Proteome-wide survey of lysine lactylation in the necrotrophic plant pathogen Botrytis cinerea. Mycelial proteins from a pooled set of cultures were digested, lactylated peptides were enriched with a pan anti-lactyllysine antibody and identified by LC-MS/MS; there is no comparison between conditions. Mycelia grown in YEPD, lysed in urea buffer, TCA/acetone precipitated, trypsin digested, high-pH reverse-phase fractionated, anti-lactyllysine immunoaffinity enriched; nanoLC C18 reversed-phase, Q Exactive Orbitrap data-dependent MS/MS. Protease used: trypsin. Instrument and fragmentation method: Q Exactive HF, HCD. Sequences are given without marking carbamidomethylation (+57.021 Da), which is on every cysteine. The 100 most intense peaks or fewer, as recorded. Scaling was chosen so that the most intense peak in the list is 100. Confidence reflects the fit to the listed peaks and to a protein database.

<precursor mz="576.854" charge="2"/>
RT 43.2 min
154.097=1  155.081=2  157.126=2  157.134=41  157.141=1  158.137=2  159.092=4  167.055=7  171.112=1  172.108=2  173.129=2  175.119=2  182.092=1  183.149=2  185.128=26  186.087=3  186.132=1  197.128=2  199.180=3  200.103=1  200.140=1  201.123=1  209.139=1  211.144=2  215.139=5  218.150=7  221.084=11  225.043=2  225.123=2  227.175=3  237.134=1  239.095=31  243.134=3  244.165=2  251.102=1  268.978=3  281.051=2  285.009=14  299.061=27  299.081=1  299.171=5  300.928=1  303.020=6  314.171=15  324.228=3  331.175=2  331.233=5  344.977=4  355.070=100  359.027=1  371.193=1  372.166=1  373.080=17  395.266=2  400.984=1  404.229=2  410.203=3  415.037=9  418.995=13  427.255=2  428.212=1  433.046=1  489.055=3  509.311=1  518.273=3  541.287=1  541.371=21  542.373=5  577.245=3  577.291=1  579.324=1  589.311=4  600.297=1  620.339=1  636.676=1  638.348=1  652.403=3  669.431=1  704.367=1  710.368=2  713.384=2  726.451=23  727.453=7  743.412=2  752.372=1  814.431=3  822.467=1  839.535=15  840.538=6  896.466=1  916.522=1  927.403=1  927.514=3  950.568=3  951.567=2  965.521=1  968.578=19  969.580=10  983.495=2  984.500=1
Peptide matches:
1. AIELGQPILAK, probability 99%
Formula: C53H93N13O15
Monoisotopic mass: 1151.6914 Da
Observed mass: 1151.693 Da
Annotation:
218.150 → y2
331.233 → y3
541.371 → y5
669.431 → y6
726.451 → y7
839.535 → y8
968.578 → y9
185.128 → b2
314.171 → b3
427.255 → b4
822.467 → b8
200.140 → y2-H2O
201.123 → y2-NH3
652.403 → y6-NH3
950.568 → y9-H2O
157.134 → a2
299.171 → int. LGQ
324.228 → int. PIL
395.266 → int. PILA
428.212 → int. ELGQ
158.137 → a2 M+1
186.132 → b2 M+1
542.373 → y5 M+1
727.453 → y7 M+1
840.538 → y8 M+1
951.567 → y9-H2O M+1
969.580 → y9 M+1